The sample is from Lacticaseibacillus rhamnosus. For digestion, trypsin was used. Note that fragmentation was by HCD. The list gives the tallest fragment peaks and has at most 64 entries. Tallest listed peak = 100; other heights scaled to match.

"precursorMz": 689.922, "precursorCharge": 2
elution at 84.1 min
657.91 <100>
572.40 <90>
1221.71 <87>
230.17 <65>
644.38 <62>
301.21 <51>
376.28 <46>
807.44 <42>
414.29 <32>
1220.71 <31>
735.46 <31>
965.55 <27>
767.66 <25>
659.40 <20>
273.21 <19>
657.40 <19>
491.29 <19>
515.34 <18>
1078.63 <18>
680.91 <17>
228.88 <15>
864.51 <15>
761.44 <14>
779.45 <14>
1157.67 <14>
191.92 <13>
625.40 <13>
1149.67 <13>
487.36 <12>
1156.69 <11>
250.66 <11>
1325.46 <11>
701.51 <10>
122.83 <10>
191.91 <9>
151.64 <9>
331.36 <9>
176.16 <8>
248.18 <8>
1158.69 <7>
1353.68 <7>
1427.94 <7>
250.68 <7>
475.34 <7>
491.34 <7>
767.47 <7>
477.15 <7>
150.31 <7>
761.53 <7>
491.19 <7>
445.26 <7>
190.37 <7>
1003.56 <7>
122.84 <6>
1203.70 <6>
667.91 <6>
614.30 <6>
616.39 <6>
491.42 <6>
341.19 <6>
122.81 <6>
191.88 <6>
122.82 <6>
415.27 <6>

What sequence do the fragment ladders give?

Neutral mass 1377.829 Da (precursor m/z 689.922, 2+).

y ladder, starting at 19.018 for water plus a proton, read from the C-terminus:
y1 376.28: +357.26 = K(+229.16)
y2 475.34: +99.06 = V
y3 572.40: +97.06 = P
y4 735.46: +163.06 = Y
y5 864.51: +129.05 = E
y6 965.55: +101.04 = T
y7 1078.63: +113.08 = L/I
Subtract the last y ion from the whole peptide (MH+): 300.21 = A with the terminal +229.16

Start at 1.007 (a proton) and follow the b series from the N-terminus:
b1 301.21: +300.20 = A with the terminal +229.16
b2 414.29: +113.08 = L/I
b3 515.34: +101.05 = T
b4 644.38: +129.04 = E
b5 807.44: +163.06 = Y
b7 1003.56: +196.12 = tentatively P + V, order unknown
Difference between MH+ less water and the last b ion: 357.27 = K(+229.16)

Answer: the peptide is [TMT6plex]-ALTEYPVK[TMT6plex], with calculated mass 1377.827 Da. Note that the steps do not separate L from I.

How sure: 99%
Labelled peaks: 230.17 tag ion | 273.21 a1 | 301.21 b1 | 376.28 y1 | 414.29 b2 | 475.34 y2 | 515.34 b3 | 572.40 y3 | 616.39 a4 | 644.38 b4 | 680.91 parent-H2O^2 | 735.46 y4 | 779.45 a5 | 807.44 b5 | 864.51 y5 | 965.55 y6 | 1003.56 b7 | 1078.63 y7